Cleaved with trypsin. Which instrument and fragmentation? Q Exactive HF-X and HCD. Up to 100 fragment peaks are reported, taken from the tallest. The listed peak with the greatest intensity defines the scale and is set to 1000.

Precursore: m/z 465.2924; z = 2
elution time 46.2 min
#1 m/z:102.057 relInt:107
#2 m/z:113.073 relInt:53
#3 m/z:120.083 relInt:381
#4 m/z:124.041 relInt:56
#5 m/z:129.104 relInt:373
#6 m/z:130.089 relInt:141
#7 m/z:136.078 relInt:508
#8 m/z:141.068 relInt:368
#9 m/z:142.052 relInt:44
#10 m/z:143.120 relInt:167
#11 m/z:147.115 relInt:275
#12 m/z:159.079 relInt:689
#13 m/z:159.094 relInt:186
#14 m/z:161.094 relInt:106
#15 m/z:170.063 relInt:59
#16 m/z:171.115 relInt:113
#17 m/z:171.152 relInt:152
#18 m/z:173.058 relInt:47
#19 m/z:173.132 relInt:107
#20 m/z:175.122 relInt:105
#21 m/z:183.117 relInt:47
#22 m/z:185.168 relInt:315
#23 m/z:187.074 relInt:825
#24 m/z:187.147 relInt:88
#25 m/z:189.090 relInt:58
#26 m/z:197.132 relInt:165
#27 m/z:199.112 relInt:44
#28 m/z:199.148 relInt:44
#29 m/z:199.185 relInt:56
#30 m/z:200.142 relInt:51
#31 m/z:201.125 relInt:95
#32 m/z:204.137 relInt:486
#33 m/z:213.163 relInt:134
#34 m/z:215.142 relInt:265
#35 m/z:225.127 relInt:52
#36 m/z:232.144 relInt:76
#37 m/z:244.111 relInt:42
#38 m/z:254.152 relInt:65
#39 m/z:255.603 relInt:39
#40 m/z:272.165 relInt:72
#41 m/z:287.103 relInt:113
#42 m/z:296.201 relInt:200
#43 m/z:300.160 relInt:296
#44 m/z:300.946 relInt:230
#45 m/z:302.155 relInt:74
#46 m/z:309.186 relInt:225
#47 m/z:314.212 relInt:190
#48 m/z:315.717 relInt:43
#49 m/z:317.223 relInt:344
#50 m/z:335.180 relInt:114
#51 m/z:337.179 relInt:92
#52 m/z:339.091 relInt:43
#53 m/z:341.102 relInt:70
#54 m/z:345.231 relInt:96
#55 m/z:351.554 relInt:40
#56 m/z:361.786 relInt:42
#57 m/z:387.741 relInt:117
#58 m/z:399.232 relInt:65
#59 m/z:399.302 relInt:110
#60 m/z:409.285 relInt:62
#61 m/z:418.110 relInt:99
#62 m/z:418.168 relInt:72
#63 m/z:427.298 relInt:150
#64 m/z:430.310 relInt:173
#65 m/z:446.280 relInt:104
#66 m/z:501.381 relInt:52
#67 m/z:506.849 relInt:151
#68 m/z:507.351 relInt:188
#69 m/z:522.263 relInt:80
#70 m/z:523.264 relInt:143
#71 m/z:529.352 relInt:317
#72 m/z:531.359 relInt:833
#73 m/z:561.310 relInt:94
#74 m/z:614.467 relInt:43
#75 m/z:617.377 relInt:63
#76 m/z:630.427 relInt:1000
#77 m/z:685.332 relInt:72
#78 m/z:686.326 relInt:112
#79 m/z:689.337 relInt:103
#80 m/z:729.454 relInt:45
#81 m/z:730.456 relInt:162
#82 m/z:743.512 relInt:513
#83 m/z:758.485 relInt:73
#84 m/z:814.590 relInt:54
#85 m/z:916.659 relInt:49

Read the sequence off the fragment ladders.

Precursor: m/z 465.2924; charge: 2+; neutral mass: 928.570 Da.

With water plus a proton (19.018) as the starting point, the y ladder from the C-terminus reads:
y1 147.115: +128.097 = K
y2 204.137: +57.022 = G
y3 317.223: +113.086 = L/I
y4 430.310: +113.087 = L/I
y5 531.359: +101.049 = T
y6 630.427: +99.068 = V
y7 743.512: +113.085 = L/I
MH+ exceeds the last y ion by 186.07, corresponding to a gap that could be W, or A + D, or E + G

b ions: N-terminus first, starting mass one proton (1.007):
b 187.074: +186.067 = a gap that could be W, or A + D, or E + G
b 300.160: +113.086 = L/I
b 399.232: +99.072 = V

Together the steps give <gap 186.067>LVTLLGK, with each open stretch written as its mass. I and L are not distinguished.

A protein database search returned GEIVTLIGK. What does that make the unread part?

GE weighs 186.064, for the gap of 186.067.
Whole peptide: calculated 928.559 Da, measured 928.570.

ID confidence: 0.99
Annotation: 102.057 -> immonium E | 129.104 -> y1-H2O+ | 130.089 -> y1-NH3+ | 143.120 -> internal IG-CO | 147.115 -> y1+ | 159.079 -> a2+ | 171.115 -> internal IG | 173.132 -> internal VT-CO | 183.117 -> internal VT-H2O | 185.168 -> internal IV-CO | 187.074 -> b2+ | 187.147 -> internal TL-CO | 197.132 -> internal TL-H2O | 201.125 -> internal VT | 204.137 -> y2+ | 213.163 -> internal IV | 215.142 -> internal TL | 272.165 -> a3+ | 296.201 -> internal IVT-H2O | 300.160 -> b3+ | 314.212 -> internal IVT | 315.717 -> y6++ | 317.223 -> y3+ | 399.232 -> b4+ | 427.298 -> internal IVTL | 430.310 -> y4+ | 531.359 -> y5+ | 630.427 -> y6+ | 743.512 -> y7+
Probable co-eluting peptide: KMNLSDFDTLGR (3+), giving 175.122 -> y1+ | 232.144 -> y2+ | 345.231 -> y3+ | 446.280 -> y4+ | 561.310 -> y5+ | 689.337 -> b6+